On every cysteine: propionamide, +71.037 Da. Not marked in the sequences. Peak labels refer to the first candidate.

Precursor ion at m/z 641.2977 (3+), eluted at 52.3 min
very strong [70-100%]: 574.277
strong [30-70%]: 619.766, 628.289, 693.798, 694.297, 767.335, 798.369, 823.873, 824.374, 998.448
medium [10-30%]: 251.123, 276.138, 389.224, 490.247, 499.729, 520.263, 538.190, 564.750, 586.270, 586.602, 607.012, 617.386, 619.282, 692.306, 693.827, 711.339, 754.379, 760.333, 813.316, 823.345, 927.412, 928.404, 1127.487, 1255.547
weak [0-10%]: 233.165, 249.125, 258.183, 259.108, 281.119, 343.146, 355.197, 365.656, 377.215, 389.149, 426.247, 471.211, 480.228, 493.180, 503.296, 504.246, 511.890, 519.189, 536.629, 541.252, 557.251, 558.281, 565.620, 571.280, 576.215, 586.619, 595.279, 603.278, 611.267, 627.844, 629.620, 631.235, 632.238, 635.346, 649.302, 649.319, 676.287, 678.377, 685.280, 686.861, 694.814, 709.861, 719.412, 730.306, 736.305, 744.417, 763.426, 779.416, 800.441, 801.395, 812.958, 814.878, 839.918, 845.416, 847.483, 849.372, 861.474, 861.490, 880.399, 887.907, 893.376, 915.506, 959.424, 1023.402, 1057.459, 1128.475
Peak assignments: 574.277 = y4, 824.374 = y13 2+ iso1, 767.335 = y12 2+, 694.297 = y11 2+ iso1, 628.289 = y10 2+, 619.766 = y10-NH3 2+, 823.873 = y13 2+, 693.798 = y11 2+, 998.448 = y8, 798.369 = y6, 499.729 = y8 2+, 927.412 = y7, 276.138 = b2, 711.339 = y5, 1127.487 = y9, 389.224 = b3, 619.282 = y10-H2O 2+, 1255.547 = y10, 520.263 = int(QLFM), 389.149 = int(MQE), 557.251 = y4-NH3, 887.907 = y14 2+, 814.878 = y13-H2O 2+, 511.890 = y12 3+, 685.280 = y11-NH3 2+, 259.108 = b2-NH3, 649.319 = b5-H2O
Best candidate: FQLFMQEAESHPQCR
Confidence in the match: 99%
Formula: C83H124N24O25S2
Precursor mass error: +5.3 ppm
Protein: Rho guanine nucleotide exchange factor 11 (ARHGEF11, O15085)
Precursor neutral mass: 1920.871 Da
Order taken from the database: P12-R15

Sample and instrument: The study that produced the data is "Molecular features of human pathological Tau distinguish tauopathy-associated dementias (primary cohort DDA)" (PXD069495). organism=Homo sapiens. Recorded for this sample: material: cerebral cortex; clinical group: chronic traumatic encephalopathy; extract: sarkosyl-insoluble fraction. Digest: trypsin. The instrument was timsTOF Pro.